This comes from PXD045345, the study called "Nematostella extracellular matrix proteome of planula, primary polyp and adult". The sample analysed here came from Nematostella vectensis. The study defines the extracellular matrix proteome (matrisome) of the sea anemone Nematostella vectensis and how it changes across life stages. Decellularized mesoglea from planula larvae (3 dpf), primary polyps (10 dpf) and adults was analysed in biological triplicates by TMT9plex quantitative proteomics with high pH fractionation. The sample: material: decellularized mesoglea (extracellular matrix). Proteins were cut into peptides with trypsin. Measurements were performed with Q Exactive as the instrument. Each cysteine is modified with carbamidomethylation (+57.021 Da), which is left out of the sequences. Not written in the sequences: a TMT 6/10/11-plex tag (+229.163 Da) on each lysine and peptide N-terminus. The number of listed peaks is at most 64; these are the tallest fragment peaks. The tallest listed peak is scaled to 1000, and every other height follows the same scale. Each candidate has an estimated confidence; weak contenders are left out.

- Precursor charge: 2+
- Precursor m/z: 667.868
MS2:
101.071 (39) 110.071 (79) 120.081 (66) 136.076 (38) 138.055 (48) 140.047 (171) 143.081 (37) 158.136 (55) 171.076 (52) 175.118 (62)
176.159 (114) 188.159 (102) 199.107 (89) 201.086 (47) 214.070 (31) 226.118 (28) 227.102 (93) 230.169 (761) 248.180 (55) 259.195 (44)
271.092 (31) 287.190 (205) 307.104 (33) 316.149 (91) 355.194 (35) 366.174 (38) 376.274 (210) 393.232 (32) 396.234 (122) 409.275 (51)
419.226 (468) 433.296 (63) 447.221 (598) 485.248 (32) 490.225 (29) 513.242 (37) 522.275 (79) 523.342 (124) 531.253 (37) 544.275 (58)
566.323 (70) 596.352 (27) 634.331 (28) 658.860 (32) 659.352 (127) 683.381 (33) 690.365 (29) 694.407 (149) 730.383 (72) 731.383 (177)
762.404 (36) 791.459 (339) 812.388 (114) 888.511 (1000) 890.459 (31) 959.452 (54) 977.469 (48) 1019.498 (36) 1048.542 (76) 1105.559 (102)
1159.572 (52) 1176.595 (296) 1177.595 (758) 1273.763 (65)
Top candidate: GCPPGNFK (99%)
Theoretical neutral mass: 1333.7218 Da; Explained intensity: 57%; Bond coverage: 6 of 7; Protein: Eph LBD domain-containing protein (NEMVEDRAFT_v1g207152, A7S5K7); Species: Nematostella vectensis; Observed mass: 1333.721 Da
Peak labels: {"376.274": "y1 +K", "523.342": "y2 +F", "694.407": "y4 +GN", "791.459": "y5 +P", "396.234": "y5²⁺", "888.511": "y6 +P", "1048.542": "y7 +C", "287.190": "b1 +G", "447.221": "b2 +C", "544.275": "b3 +P", "812.388": "b6 +PGN", "959.452": "b7 +F", "259.195": "a1", "419.226": "a2", "658.860": "precursor-H2O²⁺", "659.352": "precursor-NH3²⁺", "366.174": "internal PPGN", "513.242": "internal PPGNF", "120.081": "imm F", "230.169": "whole tag"}